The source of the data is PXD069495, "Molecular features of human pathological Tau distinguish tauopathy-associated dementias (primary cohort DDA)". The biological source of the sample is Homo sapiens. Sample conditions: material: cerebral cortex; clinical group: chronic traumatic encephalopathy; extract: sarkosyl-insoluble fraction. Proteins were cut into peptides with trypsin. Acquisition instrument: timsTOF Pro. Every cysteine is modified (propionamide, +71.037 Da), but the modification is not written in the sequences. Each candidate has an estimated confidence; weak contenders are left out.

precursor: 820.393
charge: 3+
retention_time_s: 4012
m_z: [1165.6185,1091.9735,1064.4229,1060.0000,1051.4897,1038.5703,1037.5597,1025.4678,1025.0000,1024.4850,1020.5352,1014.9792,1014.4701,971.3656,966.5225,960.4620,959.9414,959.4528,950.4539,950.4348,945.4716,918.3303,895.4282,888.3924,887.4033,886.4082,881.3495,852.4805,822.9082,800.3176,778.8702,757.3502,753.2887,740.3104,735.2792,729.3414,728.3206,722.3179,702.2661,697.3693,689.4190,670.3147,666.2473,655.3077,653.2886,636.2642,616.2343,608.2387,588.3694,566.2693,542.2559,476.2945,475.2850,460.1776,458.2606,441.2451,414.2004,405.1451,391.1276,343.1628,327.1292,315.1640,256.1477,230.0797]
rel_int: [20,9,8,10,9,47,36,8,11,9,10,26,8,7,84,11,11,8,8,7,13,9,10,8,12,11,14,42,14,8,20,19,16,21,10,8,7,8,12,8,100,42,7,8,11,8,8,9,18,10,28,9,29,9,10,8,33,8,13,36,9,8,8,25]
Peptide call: DNLAQQSFNM[Oxidation]EQANYTIQSLK, probability 0.99
Elemental formula: C104H163N29O38S
Calculated mass: 2458.1435 Da
Bonds covered: 13 of 20
Protein: Charged multivesicular body protein 5 (CHMP5, Q9NZZ3)
Position in protein: 80-100
Protein's organism: Homo sapiens
Precursor neutral mass: 2458.157 Da
Order not fixed by the main ion series: D1-N2, F8-E11, Q18-K21
Identified fragments: [(689.4190, "y6"), (966.5225, "y8"), (1038.5703, "y9 iso1"), (670.3147, "b6"), (852.4805, "y7"), (1037.5597, "y9"), (343.1628, "b3"), (414.2004, "b4"), (475.2850, "y4"), (542.2559, "b5"), (1014.9792, "y17-NH3²⁺"), (230.0797, "b2"), (1165.6185, "y10"), (757.3502, "b7"), (588.3694, "y5"), (391.1276, "NM[Oxidation]E internal"), (886.4082, "b8-H2O"), (653.2886, "b6-NH3"), (458.2606, "y4-NH3"), (1020.5352, "y9-NH3"), (895.4282, "y15²⁺"), (959.4528, "y16²⁺"), (405.1451, "M[Oxidation]EQ internal"), (441.2451, "LAQQ internal"), (950.4539, "y16-H2O²⁺"), (1014.4701, "y17-H2O²⁺"), (315.1640, "a3")]